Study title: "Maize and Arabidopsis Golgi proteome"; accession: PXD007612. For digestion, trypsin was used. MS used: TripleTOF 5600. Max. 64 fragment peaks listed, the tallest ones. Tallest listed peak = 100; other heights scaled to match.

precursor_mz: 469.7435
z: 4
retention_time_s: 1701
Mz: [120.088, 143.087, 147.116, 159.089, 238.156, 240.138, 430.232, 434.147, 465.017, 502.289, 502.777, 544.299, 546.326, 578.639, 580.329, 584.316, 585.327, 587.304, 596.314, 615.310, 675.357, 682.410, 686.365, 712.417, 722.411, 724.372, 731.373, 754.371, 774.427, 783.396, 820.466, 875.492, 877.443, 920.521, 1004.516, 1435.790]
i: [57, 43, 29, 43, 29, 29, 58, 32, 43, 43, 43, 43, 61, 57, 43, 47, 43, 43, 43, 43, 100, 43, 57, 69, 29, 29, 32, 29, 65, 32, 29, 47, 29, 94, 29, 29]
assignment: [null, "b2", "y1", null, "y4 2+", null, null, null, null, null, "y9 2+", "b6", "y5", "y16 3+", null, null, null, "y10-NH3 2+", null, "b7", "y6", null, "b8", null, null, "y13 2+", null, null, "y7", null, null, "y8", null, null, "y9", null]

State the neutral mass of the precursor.
Take the m/z, subtract 1.00728, multiply what remains by 4, and you get 1874.945 Da.

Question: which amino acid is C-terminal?
Lysine, symbol K.

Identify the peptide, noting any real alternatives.
* AASAKDAAWETVEAAKEK (confidence 99%)